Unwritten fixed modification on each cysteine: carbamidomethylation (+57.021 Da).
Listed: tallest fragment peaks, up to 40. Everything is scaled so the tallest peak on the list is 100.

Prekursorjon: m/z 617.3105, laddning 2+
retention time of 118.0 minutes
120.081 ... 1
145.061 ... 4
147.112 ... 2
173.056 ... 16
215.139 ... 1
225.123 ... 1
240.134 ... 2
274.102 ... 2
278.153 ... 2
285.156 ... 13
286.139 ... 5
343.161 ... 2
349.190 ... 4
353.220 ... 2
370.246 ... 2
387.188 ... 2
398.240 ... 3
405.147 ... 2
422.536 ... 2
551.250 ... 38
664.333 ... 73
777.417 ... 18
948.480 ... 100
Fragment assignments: 147.112: y1 +K, 278.153: y2 +M, 349.190: y3 +A, 551.250: y5 +SD, 664.333: y6 +I, 777.417: y7 +I, 948.480: y9 +GN, 173.056: b1 +(carb)-E, 286.139: b2 +I, 343.161: b3 +G, 145.061: a1, 274.102: internal-SDA, 285.156: internal-IGN, 387.188: internal-ISDA, 398.240: internal-IGNI, 405.147: internal-SDAM
Candidate: (carb)-EIGNIISDAMK (fairly confident, 90%)
PTMs: carbamylation on the N-terminus | Formula: C51H88N14O19S | Theoretical neutral mass: 1232.6071 Da | Error: -0.5 ppm | Bonds covered: 9 of 10 | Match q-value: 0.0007 | Protein: 60 kDa heat shock protein, mitochondrial (HSPD1, P10809) | Location: 181-191 | Order not fixed by the main ion series: S7-D8

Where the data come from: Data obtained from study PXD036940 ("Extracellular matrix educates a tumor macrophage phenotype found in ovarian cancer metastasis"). Species: Homo sapiens. Sample conditions: clinical group: ovarian cancer metastasis; extract: ECM enrichment, urea solubilization, trypsin digest. The proteins were cleaved with trypsin. The mass spectrometer was Q Exactive.